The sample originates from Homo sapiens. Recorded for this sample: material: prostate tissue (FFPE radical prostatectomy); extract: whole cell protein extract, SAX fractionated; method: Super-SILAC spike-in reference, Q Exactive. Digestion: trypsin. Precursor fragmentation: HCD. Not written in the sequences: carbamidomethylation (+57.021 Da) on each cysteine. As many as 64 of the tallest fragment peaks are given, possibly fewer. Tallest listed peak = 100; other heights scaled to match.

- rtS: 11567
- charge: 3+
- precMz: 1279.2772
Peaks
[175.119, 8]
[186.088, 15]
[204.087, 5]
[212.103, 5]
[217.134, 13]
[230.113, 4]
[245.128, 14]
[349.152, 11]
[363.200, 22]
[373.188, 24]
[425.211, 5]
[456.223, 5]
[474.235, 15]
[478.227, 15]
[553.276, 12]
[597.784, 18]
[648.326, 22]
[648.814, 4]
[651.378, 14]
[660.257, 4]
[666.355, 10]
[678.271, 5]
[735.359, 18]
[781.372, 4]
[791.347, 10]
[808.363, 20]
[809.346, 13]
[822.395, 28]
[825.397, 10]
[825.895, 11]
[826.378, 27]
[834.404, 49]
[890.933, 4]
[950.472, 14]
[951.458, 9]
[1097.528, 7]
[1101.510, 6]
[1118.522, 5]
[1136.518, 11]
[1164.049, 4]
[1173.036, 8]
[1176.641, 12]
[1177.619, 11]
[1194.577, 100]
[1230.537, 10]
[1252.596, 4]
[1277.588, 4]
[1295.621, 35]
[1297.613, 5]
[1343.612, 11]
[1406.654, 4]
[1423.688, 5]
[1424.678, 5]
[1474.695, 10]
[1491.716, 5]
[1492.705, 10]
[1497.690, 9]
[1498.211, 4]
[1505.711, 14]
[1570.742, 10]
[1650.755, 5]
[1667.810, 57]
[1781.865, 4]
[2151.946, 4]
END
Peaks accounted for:
y1	175.119
y3	363.200
y4	478.227
y6	648.326
y7	735.359
y8	822.395
y9	950.472
y10	1097.528
y11	1194.577
y11²⁺	597.784
y12	1295.621
y13	1423.688
y14	1570.742
y15	1667.810
y15²⁺	834.404
y16²⁺	890.933
y22²⁺	1173.036
y28²⁺	1505.711
b2	186.088
b3	349.152
b8	826.378
b11	1136.518
b14	1491.716
y2-NH3	245.128
y12-H2O	1277.588
y13-NH3	1406.654
y15-NH3	1650.755
y15-H2O²⁺	825.397
y15-NH3²⁺	825.895
y22-H2O²⁺	1164.049
b8-H2O	808.363
b8-NH3	809.346
b11-H2O	1118.522
b14-NH3	1474.695
b21-NH3	2151.946
internal PN	212.103
internal QT	230.113
internal PFQ	373.188
internal PNVN	425.211
internal NVNQ	456.223
internal PFQT	474.235
internal PNVNQ	553.276
internal PNVNQI	666.355
Match: GQYYGGSLPNVNQIGSGTM[Oxidation]DLPFQTPFQSSGLDTSR
Certainty: near certain
Alternatives: nothing close
Molecular formula: C166H251N45O58S
Monoisotopic mass: 3834.7795 Da
Precursor error: +7.9 ppm
Explained intensity: 81%
Source protein: CREB-regulated transcription coactivator 1 (CRTC1, Q6UUV9)
Precursor neutral mass: 3834.810 Da